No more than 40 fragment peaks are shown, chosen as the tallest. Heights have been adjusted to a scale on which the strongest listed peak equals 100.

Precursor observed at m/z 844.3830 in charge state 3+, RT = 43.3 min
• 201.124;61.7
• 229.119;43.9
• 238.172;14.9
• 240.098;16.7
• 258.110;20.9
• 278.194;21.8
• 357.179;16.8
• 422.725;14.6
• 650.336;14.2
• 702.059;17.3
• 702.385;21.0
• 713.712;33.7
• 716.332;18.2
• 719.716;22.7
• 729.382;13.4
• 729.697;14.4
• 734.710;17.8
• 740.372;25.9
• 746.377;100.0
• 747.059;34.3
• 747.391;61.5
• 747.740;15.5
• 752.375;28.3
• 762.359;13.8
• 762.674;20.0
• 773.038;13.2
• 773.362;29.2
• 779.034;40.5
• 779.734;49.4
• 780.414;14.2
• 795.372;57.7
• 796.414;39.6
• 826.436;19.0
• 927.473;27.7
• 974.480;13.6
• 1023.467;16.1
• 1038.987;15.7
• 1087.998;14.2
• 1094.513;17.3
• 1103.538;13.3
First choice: VEQEDFVM(+15.99)EGHGK(+4.03)T(+79.97)PPPGEESK(+4.03)
Assignment confidence: probable
Also possible: n/a
Chemical formula: C104H152[2H]8N27O42PS | Theoretical neutral mass: 2530.1175 Da | Cleavages seen: 7 of 21 | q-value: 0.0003 | Protein match: Isoform 3 of Trinucleotide repeat-containing gene 6B protein (TNRC6B, Q9UPQ9-2) | Organism: Homo sapiens | Order taken from the database: V1-E2, D5-T14, P17-E20, S21-K22
Peaks accounted for:
201.12 → a2
229.12 → b2
238.17 → y2
357.18 → b3
422.73 → y8^2
650.34 → y6
729.38 → y7-H2O
747.39 → y7
795.37 → b14-H3PO4^2
826.44 → y8-H2O
927.47 → y9-H3PO4
974.48 → y18-H3PO4^2
1023.47 → y18^2
1038.99 → y19-H3PO4^2
1088.00 → y19^2

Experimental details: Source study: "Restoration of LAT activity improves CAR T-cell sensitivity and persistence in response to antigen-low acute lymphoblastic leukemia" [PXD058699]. Taxon: Homo sapiens. Sample details: strain: Jurkat (CD22BBz CAR clone) co-incubated with NALM6; material: cells; time: 15 min co-incubation; extract: phosphopeptides (TiO2 and Fe-NTA enrichment); fraction: high pH fraction 11. enzyme=trypsin. MS/MS on Q Exactive HF-X, fragmentation by HCD.